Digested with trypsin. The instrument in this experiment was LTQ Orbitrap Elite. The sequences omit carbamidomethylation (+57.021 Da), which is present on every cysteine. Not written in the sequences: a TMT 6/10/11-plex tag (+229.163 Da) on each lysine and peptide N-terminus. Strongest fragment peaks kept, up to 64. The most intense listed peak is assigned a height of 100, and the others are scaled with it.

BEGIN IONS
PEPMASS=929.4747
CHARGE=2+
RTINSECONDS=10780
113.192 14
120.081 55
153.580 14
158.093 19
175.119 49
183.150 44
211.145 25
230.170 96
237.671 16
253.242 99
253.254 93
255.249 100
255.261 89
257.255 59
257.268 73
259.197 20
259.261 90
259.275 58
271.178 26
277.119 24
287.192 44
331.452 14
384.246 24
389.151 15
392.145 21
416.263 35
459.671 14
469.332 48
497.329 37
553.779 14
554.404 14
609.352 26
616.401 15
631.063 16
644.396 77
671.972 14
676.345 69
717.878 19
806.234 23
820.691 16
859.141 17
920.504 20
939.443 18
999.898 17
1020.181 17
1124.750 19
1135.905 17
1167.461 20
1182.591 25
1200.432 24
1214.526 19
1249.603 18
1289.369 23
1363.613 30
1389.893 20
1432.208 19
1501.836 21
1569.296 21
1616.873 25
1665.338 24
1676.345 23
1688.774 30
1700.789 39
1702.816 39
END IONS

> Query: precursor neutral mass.
Result 1856.935 Da; calc: (m/z − 1.00728) × 2.

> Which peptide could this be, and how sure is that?
GPIFFEFDMEQIR
Posterior probability: 0.99

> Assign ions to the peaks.
120.08	F immonium
158.09	y1-NH3
175.12	y1
230.17	whole tag
259.20	a1
271.18	y2-NH3
287.19	b1
384.25	b2
389.15	internal MEQ
392.15	internal EFD
416.26	y3
469.33	a3
497.33	b3
616.40	a4
644.40	b4
676.35	y5
920.50	b6
1182.59	b8